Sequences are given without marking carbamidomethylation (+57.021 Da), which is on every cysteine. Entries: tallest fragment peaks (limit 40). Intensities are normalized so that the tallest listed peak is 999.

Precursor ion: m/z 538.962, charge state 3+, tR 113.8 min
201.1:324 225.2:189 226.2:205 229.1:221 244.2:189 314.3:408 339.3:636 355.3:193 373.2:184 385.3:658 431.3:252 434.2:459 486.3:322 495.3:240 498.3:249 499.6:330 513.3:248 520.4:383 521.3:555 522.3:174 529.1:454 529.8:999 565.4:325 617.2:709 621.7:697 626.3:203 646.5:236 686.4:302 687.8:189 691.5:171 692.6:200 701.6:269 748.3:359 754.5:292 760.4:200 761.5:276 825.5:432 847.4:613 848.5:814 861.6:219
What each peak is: 226.2 = y2-H2O, 244.2 = y2, 355.3 = y3-H2O, 373.2 = y3, 431.3 = y7(2+), 434.2 = b7(2+), 486.3 = y4, 495.3 = y8(2+) or b4-H2O, 499.6 = b8(2+), 513.3 = b4, 565.4 = b9(2+), 617.2 = y5, 621.7 = b10(2+), 626.3 = b5, 686.4 = b11(2+), 748.3 = y6, 754.5 = b6, 861.6 = y7
Call: RNEILQLMMLEPK
Match confidence: almost certain
Not ruled out: none close
Mods: none
Molecular formula: C70H123N19O20S2
Monoisotopic mass: 1613.8633 Da
Intensity explained: 40%
Measured neutral mass: 1613.864 Da
Residues the ladder does not order: R1-I4, P12-K13

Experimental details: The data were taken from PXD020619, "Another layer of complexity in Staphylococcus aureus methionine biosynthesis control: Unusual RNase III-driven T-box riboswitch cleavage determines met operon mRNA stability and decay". In terms of species, the sample is from Staphylococcus aureus subsp. aureus str. Newman. Cleavage enzyme: trypsin. MS2 fragmentation method: CID. Fragments were measured at unit resolution, so match them within 0.5 m/z.